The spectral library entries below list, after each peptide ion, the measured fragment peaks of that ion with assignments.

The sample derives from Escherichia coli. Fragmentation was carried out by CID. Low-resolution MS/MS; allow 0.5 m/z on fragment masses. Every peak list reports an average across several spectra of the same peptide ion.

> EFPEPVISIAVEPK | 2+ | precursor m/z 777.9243
227.10 2 y2-NH3
244.20 3 y2
277.10 1
355.30 7
356.30 2
373.20 8 y3
374.30 2 y3 13C
395.30 1
423.20 3
424.30 1
472.20 3 y4
485.00 3 b4-H2O
503.10 2
527.00 6
536.30 3
543.20 11 y5
544.20 3 y5 13C
582.00 1
605.20 2
614.60 4
631.00 3
639.80 100 y12^2
640.50 63
641.50 1
642.70 2
653.00 4
654.10 1
656.40 2 y6
663.10 1
666.20 2
681.00 15
682.10 4
682.90 2
695.00 4
713.70 2
731.60 1
734.10 2
735.00 1
739.70 1
743.30 32 y7
744.30 11 y7 13C
745.40 2
751.20 9
752.20 2
753.50 2
757.00 2
759.10 3
760.60 3
761.50 2
763.50 2
764.40 1
765.60 3
766.40 3
767.30 2
768.40 2
794.10 11
795.10 4
812.00 2
812.90 2
837.80 1
847.00 1
856.40 16 y8
857.60 6 y8 13C
858.60 2
872.90 1
881.50 2
906.40 2
922.20 1
923.60 1
936.70 2
939.60 2
966.30 2
976.40 6
977.10 3
985.30 1
994.10 2
995.10 1
1003.30 2
1014.40 1
1035.60 2
1036.20 2
1052.50 35 y10
1053.50 19 y10 13C
1054.60 5
1065.30 5
1066.20 3
1067.00 2
1115.50 1
1164.20 8
1165.30 5
1166.20 2
1181.50 1
1182.50 3 b11
1183.30 2 b11 13C
1278.60 11 y12
1279.70 6 y12 13C
1280.60 2
1293.20 4
1294.40 2
1311.50 1
Confidence in the match: 99%

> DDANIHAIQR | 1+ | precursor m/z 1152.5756
450.40 2
487.50 1
507.10 4
508.30 1
509.70 1
607.40 1
620.00 2
624.40 3 y5
666.40 2
709.70 2
719.70 2
720.60 3
731.30 2
735.70 2
737.60 4
766.80 1
815.40 2
832.10 2
833.50 2
850.50 12 b8
862.30 2
904.80 2
905.60 3
922.50 100 y8
978.50 6
995.30 3
996.70 2
1020.50 6
1037.50 45 y9
1073.90 3
1074.80 1
1092.50 3
1117.60 3
1134.00 10
1135.30 25
1136.00 8
Confidence in the match: 99%

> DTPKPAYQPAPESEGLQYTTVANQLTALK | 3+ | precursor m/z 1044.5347
331.20 8 y3
374.10 17
432.20 10 y4
434.20 8
447.10 9
469.20 35
470.20 9
493.20 8
520.50 8
557.30 8
581.20 14
598.20 74
599.30 17
635.30 20
638.40 8
660.20 7
678.30 43
679.40 12
685.30 19
695.20 34
696.20 15
716.70 7
723.20 9
741.10 8
781.20 8
786.10 8
787.40 52 y7
788.30 14 y7 13C
841.40 12 b16^2 or y8-NH3
842.00 9
853.40 8
858.30 87 y8
859.40 24 y8 13C
870.20 12
896.60 9
897.40 12
901.20 18 b8
905.40 21 b17^2
909.30 10
952.20 13
957.40 29 y9
958.40 7 y9 13C
966.40 7
972.30 29
978.10 12
983.30 7 y18^2
987.00 37 b18^2
987.40 10
1000.30 8
1005.50 8
1009.20 16
1010.30 33
1011.30 10
1017.40 7
1023.40 7
1024.20 8
1025.70 10
1026.30 50
1027.30 100
1028.30 54
1031.90 32 y19^2
1032.70 22
1069.30 13 b10
1070.50 12
1078.80 10
1088.00 14 b20^2
1107.60 10
1115.80 32 y21^2
1116.50 11
1119.20 14
1120.00 8
1128.30 28
1137.50 62 b21^2
1138.40 11
1155.00 9
1159.40 30 y11
1160.50 10 y11 13C
1164.00 15 b22-H2O^2
1164.60 8
1173.00 34 b22^2
1180.00 11 y22^2
1229.90 13 b23^2
1294.10 13 b24^2
1322.40 22 y12
1323.50 12 y12 13C
1341.50 14
1345.50 11 y25^2
1350.50 39 b25^2
1392.10 15
1401.00 22
1427.60 13
1428.10 7
1436.60 23 b27^2
1437.40 7
1450.30 13
1475.50 10
1484.00 32
1485.10 16
1493.30 95 b28^2
1546.30 7
Confidence in the match: 99%